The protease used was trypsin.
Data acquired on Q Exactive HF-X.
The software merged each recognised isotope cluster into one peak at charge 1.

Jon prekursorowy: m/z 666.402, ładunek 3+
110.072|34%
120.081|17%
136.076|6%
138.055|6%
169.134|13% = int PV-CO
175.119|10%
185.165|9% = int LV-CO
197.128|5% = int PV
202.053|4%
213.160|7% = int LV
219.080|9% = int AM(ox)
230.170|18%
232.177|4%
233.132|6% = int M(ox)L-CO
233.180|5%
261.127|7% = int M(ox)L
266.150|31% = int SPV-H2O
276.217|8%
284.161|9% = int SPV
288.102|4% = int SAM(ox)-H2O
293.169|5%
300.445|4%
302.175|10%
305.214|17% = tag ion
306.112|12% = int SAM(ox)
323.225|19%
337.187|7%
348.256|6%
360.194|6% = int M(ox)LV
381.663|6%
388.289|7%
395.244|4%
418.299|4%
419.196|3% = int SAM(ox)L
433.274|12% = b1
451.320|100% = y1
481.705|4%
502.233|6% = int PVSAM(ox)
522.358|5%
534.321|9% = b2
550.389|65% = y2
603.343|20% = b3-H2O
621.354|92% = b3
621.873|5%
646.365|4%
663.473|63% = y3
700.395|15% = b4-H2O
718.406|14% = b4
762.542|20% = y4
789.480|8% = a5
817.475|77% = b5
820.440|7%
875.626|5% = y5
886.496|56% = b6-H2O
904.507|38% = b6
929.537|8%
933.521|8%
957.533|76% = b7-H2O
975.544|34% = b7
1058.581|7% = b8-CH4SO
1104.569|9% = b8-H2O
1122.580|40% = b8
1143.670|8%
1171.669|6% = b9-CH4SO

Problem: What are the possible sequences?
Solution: (tmtpro)-QTSPVSAM(ox)LVLVK(tmtpro) (confidence 0.99)

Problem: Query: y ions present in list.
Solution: y1, y2, y3, y4 and y5.

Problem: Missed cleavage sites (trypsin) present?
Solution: Missed sites: 0.

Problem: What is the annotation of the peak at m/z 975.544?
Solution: m/z: 975.544 | Ion: b7 | Description: the first 7 residues (QTSPVSA), charge 1+

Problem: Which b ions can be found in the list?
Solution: b1, b2, b3, b4, b5, b6, b7 and b8.